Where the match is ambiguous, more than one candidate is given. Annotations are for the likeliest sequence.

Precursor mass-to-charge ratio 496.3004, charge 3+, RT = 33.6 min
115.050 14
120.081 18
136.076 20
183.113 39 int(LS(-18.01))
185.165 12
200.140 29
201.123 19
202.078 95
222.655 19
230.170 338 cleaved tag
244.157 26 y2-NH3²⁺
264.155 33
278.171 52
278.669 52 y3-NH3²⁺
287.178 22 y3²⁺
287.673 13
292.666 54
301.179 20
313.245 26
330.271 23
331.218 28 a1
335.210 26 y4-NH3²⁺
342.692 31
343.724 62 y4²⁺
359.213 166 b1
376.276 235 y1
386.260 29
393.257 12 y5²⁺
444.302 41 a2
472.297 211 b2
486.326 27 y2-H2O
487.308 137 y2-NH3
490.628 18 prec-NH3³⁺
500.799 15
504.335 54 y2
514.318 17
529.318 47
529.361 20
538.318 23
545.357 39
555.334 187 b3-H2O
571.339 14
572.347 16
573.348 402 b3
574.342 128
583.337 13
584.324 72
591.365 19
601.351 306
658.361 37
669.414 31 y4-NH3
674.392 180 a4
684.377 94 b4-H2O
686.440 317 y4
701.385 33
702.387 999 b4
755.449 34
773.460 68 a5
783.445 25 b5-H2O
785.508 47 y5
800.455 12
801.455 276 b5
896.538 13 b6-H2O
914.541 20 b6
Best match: (+229.16)-EITEVLS(-18.01)QK(+229.16), 0.65
Observed mass: 1485.879 Da

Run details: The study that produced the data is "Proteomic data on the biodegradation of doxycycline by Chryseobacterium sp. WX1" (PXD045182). The sample was taken from Chryseobacterium sp. P567. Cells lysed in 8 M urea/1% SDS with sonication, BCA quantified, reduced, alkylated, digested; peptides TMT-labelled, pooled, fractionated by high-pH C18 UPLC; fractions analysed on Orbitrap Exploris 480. Sample details: strain: WX1; material: cells; time: 24 h; medium: doxycycline degradation medium. Digest: trypsin. MS instrument: Orbitrap Exploris 480 | fragmentation: HCD.